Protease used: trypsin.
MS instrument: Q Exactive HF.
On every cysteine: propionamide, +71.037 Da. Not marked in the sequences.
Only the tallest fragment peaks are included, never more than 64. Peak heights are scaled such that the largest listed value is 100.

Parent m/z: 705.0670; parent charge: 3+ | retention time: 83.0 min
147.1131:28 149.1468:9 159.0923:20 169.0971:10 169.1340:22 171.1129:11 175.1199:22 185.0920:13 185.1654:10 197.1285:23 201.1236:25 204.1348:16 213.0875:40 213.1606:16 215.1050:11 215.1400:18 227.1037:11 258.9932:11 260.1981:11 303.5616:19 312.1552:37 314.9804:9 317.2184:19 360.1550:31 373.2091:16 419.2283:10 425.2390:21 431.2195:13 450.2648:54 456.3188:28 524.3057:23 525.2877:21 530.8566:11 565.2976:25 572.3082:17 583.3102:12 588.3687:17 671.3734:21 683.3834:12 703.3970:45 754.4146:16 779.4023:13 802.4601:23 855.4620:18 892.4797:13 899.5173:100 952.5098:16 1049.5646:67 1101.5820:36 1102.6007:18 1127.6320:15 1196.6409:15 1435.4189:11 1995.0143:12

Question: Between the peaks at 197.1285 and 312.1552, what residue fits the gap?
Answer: Gap 115.0267: aspartate (D), residue mass 115.0269.

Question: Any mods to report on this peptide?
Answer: No modification to report.

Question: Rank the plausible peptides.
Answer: VPDVLFTTIDLPVDATVIGK
Estimated confidence: firm

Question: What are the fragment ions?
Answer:
  899.5173 y9
  450.2648 y9^2+
  703.3970 y7
  213.0875 int. PD
  312.1552 b3
  1101.5820 b10
  147.1131 y1
  201.1236 int. TV
  802.4601 y8
  197.1285 b2
  524.3057 b5
  169.1340 a2
  425.2390 int. PDVL
  671.3734 b6
  317.2184 y3
  215.1400 int. TI
  855.4620 b8-H2O
  572.3082 int. PDVLF
  588.3687 y6
  213.1606 int. VL
  754.4146 b7-H2O
  204.1348 y2
  1127.6320 y11
  1196.6409 b11-H2O
  185.0920 int. PD-CO
  583.3102 int. PVDATV
  171.1129 int. IG
  185.1654 int. VL-CO

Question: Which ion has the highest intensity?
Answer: m/z 899.5173 represents y9, namely the last 9 residues (PVDATVIGK), charge 1+.